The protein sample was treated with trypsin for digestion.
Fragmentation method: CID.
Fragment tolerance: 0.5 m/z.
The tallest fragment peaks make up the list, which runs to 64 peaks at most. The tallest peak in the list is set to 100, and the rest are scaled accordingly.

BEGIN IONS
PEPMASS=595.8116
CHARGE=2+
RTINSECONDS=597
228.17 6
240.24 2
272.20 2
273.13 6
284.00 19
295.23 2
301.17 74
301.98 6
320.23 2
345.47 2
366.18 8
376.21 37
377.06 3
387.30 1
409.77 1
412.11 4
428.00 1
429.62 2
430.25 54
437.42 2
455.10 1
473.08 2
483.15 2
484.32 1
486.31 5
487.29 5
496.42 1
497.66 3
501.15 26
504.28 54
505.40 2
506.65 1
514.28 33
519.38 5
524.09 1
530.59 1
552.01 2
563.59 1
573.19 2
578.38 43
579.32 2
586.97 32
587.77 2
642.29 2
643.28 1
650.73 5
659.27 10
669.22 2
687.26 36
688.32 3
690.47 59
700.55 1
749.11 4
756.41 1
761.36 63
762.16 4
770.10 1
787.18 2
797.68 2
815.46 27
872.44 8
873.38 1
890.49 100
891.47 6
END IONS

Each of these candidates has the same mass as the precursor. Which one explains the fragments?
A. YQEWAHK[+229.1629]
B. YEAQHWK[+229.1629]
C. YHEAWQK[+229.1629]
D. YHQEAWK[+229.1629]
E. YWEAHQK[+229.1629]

C fits best.

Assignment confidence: high, 99%
Assigned peaks: 273.13 a2+, 284.00 b2-NH3+, 301.17 b2+, 376.21 y1+, 377.06 y1+ M+1, 412.11 b3-H2O+, 430.25 b3+, 486.31 y2-H2O+, 487.29 y2-NH3+, 501.15 b4+, 504.28 y2+, 505.40 y2+ M+1, 514.28 y6++, 586.97 prec-H2O++, 659.27 a5+, 687.26 b5+, 688.32 b5+ M+1, 690.47 y3+, 761.36 y4+, 762.16 y4+ M+1, 815.46 b6+, 872.44 y5-H2O+, 873.38 y5-H2O+ M+1, 890.49 y5+, 891.47 y5+ M+1